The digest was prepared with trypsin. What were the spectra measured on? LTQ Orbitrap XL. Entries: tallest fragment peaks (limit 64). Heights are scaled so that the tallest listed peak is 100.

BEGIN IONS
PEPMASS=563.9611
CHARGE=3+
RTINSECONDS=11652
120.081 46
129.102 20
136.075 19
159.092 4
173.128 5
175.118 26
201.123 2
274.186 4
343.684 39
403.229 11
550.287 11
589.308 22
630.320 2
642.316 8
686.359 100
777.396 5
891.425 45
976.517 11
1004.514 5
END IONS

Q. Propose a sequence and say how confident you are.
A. STGREVFNLPWLDR
Match probability: 0.99

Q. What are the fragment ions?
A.
Imm-F: 120.081
Imm-W: 159.092
y1: 175.118
y5²⁺: 343.684
y3: 403.229
y4: 589.308
b6: 630.320
y5: 686.359
b8: 891.425
a9: 976.517
b9: 1004.514

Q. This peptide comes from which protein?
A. Anhydro-N-acetylmuramic acid kinase (anmK, Q88QQ4), residues 235 to 248.

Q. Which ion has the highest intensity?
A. m/z 686.359 is identified as y5, representing the last 5 residues (PWLDR), charge 1+.